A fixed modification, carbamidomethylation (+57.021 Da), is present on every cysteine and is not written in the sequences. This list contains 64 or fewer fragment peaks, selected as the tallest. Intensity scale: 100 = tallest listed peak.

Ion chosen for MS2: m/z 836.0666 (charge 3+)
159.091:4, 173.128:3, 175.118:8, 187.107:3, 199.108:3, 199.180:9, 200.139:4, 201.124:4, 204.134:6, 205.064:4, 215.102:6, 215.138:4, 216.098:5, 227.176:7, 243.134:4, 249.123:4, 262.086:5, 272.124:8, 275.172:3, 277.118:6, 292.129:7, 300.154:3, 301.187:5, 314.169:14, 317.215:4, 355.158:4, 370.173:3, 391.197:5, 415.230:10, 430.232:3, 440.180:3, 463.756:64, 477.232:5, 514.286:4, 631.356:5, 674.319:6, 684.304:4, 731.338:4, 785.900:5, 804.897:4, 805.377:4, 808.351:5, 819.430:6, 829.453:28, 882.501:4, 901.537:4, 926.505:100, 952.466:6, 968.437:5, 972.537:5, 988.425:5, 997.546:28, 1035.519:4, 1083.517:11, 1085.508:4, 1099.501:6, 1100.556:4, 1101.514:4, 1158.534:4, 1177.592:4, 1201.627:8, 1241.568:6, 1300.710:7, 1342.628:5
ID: ILESACGPCIGM[Oxidation]GFAPPTNGVSVR
Probability: 0.99
PTMs: oxidation on M12
Elemental formula: C106H172N30O34S3
Precursor mass error: -1.4 ppm
Backbone bonds with an ion: 13 of 23
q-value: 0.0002
Species: Aquifex aeolicus
Order not fixed by the main ion series: E3-A5, P8-C9, G13-F14, P17-T18, N19-V23
Fragment ions:
159.091:4 (?), 173.128:3 (?), 175.118:8 (y1), 187.107:3 (internal VS), 199.108:3 (internal PT), 199.180:9 (a2), 200.139:4 (?), 201.124:4 (?), 204.134:6 (?), 205.064:4 (internal GM[Oxidation]), 215.102:6 (?), 215.138:4 (internal LE-CO), 216.098:5 (internal TN), 227.176:7 (b2), 243.134:4 (internal LE), 249.123:4 (?), 262.086:5 (internal GM[Oxidation]G), 272.124:8 (?), 275.172:3 (?), 277.118:6 (?), 292.129:7 (?), 300.154:3 (?), 301.187:5 (?), 314.169:14 (?), 317.215:4 (?), 355.158:4 (?), 370.173:3 (internal PTNG), 391.197:5 (?), 415.230:10 (y8^2+), 430.232:3 (?), 440.180:3 (?), 463.756:64 (y9^2+), 477.232:5 (?), 514.286:4 (b5), 631.356:5 (y6), 674.319:6 (b6), 684.304:4 (?), 731.338:4 (b7), 785.900:5 (?), 804.897:4 (?), 805.377:4 (?), 808.351:5 (?), 819.430:6 (?), 829.453:28 (y8), 882.501:4 (?), 901.537:4 (?), 926.505:100 (y9), 952.466:6 (?), 968.437:5 (?), 972.537:5 (?), 988.425:5 (b9), 997.546:28 (y10), 1035.519:4 (?), 1083.517:11 (?), 1085.508:4 (?), 1099.501:6 (?), 1100.556:4 (?), 1101.514:4 (b10), 1158.534:4 (b11), 1177.592:4 (?), 1201.627:8 (y12), 1241.568:6 (b12-CH4SO), 1300.710:7 (?), 1342.628:5 (?)

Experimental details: Sample from Aquifex aeolicus. Digestion enzyme: trypsin. Mass spectrometer: Q Exactive. Fragmentation method: HCD.